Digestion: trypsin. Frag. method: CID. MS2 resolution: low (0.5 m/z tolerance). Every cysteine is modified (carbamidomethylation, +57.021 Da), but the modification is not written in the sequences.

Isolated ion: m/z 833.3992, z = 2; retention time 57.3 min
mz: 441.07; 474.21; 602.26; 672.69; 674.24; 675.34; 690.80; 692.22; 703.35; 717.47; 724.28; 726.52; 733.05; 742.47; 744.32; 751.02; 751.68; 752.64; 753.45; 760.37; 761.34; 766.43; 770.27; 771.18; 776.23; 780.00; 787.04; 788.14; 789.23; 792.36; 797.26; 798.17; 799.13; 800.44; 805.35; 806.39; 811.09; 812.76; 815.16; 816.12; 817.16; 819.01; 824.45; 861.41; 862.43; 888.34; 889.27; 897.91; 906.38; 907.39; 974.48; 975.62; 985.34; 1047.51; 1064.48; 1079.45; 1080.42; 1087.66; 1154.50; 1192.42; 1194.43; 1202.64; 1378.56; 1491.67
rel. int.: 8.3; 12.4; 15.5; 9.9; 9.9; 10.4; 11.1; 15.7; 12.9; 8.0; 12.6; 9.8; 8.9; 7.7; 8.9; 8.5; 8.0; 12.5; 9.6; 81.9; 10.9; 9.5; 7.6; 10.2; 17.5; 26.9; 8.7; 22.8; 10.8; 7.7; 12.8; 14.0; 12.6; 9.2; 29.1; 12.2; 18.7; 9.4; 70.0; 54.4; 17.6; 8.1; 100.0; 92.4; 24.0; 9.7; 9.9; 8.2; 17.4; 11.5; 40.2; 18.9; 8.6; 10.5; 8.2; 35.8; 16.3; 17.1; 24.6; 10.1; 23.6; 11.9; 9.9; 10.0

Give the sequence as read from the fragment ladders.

The precursor at m/z 833.3992, charge 2+, has a neutral mass of 1664.784 Da.

y ions read from the C-terminal end; the starting point is water plus a proton (19.018):
y? 474.21: +455.19 = residues left unassigned
y? 602.26: +128.05 = K/Q
y? 703.35: +101.09 = T
y? 760.37: +57.02 = G
y? 861.41: +101.04 = T
y? 974.48: +113.07 = L/I
y? 1087.66: +113.18 = L/I
y? 1202.64: +114.98 = D
How far from the last y ion to MH+? 463.15 = residues left unassigned

b ladder as read from the N-terminus, with a proton (1.007) as the base:
b? 692.22: +691.21 = residues left unassigned
b? 805.35: +113.13 = L/I
b? 906.38: +101.03 = T
b? 1064.48: +158.10 = possibly A + S, or G + T
b? 1192.42: +127.94 = K/Q
b? 1378.56: +186.14 = possibly W, or A + D, or E + G, or S + V
b? 1491.67: +113.11 = L/I
Last b -> MH+ - H2O (whole peptide): 156.11 = R

These steps get as far as [gap 463.15]DLLTGT(K/Q)[gap 186.14]LR, leaving the gaps open. L = Leu or Ile.

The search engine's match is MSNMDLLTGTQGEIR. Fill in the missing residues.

463.15 = MSNM (calculated 463.156)
186.14 = GE (calculated 186.064)
Calculated mass 1664.786 Da; observed 1664.784 Da.

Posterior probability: 99%
Matched peaks: 474.21 (y4), 602.26 (y5), 674.24 (b6-H2O), 692.22 (b6), 703.35 (y6), 742.47 (y7-H2O), 760.37 (y7), 761.34 (y7 iso1), 805.35 (b7), 806.39 (b7 iso1), 824.45 (precursor-H2O²⁺), 861.41 (y8), 862.43 (y8 iso1), 888.34 (b8-H2O), 889.27 (b8-NH3), 906.38 (b8), 907.39 (b8 iso1), 974.48 (y9), 975.62 (y9 iso1), 1047.51 (b10-NH3), 1064.48 (b10), 1087.66 (y10), 1192.42 (b11), 1202.64 (y11), 1378.56 (b13), 1491.67 (b14)